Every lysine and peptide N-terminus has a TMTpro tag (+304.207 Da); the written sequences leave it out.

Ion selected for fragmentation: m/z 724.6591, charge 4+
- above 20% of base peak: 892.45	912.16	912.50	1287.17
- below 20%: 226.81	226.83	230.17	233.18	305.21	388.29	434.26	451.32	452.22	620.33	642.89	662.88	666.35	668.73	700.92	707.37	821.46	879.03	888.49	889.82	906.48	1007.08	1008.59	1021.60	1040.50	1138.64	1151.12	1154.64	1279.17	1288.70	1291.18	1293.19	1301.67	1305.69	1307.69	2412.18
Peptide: EWSFGEVKKPETINYR
Confidence: 99%
PTMs: only the fixed ones | Cleavages seen: 10 of 15 | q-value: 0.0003 | From protein: DNA-directed RNA polymerase subunit beta' (rpoC, Q6MJ10) | Protein positions: 32-47 | Organism: Bdellovibrio bacteriovorus | Observed mass: 2894.607 Da | Residues the ladder does not order: G5-E6, P10-E11, T12-I13, N14-R16
Annotated peaks: 305.21 -> whole tag, 434.26 -> b1, 452.22 -> y3, 620.33 -> b2, 662.88 -> y8++, 666.35 -> y5, 668.73 -> b9+++, 707.37 -> b3, 821.46 -> y15+++, 879.03 -> y9++, 892.45 -> y7, 1021.60 -> y12++, 1040.50 -> b6, 1138.64 -> y14++

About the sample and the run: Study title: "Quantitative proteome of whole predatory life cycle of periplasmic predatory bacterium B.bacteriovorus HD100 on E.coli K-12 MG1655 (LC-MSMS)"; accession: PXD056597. organism=Bdellovibrio bacteriovorus HD100. Cleaved with trypsin. Analysis was carried out on Orbitrap Fusion Lumos.